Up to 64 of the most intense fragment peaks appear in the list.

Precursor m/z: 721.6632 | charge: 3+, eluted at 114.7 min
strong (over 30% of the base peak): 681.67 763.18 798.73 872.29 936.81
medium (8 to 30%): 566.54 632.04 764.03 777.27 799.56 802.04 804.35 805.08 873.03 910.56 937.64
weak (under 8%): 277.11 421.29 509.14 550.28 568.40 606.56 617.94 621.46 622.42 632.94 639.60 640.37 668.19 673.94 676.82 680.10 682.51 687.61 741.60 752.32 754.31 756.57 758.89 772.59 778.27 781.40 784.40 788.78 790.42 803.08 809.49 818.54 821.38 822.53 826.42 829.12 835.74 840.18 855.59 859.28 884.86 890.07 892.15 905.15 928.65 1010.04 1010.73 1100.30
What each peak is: 566.54 y9^2+ | 632.04 y10^2+ | 681.67 y11^2+ | 763.18 y12^2+ | 798.73 y13^2+ | 872.29 y14^2+ | 936.81 y15^2+ | 1010.04 y16^2+ | 421.29 b4
Best candidate: SGFEFAYVMDNLAEERER
Estimated probability: 0.99
Modifications: none; Chemical formula: C94H139N25O32S; Calculated monoisotopic mass: 2161.9739 Da; Matched intensity: 57%; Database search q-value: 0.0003; Protein match: Elongation factor 1-alpha (tef1a2, D4GWR0); Taxon: Haloferax volcanii; Observed mass: 2161.968 Da; Residues the ladder does not order: S1-G2, D10-R18

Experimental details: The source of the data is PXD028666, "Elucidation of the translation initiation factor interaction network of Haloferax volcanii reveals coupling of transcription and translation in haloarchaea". The origin of the sample is Haloferax volcanii. Sample details: material: cytoplasmic extract, nickel affinity eluate; extract: His6-tag co-affinity isolation, tryptic digest. For digestion, trypsin was used. Spectra from LTQ Orbitrap Velos, fragmentation method CID. Fragment m/z values are accurate only to about 0.5.